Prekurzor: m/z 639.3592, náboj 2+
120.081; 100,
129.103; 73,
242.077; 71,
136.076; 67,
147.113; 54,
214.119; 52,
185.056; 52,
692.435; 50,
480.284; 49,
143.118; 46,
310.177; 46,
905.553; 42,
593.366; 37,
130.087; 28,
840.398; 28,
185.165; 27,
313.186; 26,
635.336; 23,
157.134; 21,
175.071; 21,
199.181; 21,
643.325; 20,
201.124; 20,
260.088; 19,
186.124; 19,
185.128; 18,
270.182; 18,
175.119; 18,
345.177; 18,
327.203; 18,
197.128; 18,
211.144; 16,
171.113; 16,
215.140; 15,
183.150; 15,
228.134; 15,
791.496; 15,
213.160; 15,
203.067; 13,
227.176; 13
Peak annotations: 147.113 [y1], 310.177 [y2], 480.284 [y4], 593.366 [y5], 692.435 [y6], 791.496 [y7], 905.553 [y8], 203.067 [b2], 260.088 [b3], 129.103 [y1-H2O], 130.087 [y1-NH3], 185.056 [b2-H2O], 242.077 [b3-H2O], 175.071 [a2], 143.118 [internal GI-CO], 171.113 [internal GI], 185.165 [internal VI-CO], 186.124 [internal NV-CO], 213.160 [internal VI], 214.119 [internal NV], 228.134 [internal IN], 270.182 [internal VIG], 313.186 [internal NVV], 327.203 [internal INV], 136.076 [Y immonium]
Candidates, best first:
1) DSGINVVIGLYK	confident, 99%
Elemental formula: C58H96N14O18
Error: +0.9 ppm
Backbone bonds with an ion: 9 of 11
Precursor neutral mass: 1276.704 Da

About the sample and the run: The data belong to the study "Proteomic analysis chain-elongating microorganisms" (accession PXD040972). A chain-elongating enrichment culture dominated by Clostridium kluyveri was grown in batch bioreactors with ethanol as the only substrate (or with added acetate or butyrate) to test whether the catabolic stoichiometry shifts, for example to direct ethanol-to-hexanoate conversion. Whole-cell shotgun proteomics compared biomass from the inoculum with samples taken at the start of later metabolic phases of the ethanol-only batch, each injected in technical replicate. Sample conditions: organism: Clostridium kluyveri-dominated enrichment culture; material: cell pellet; medium: mineral medium. Protein cleavage by trypsin. Which instrument and fragmentation? Q Exactive and HCD.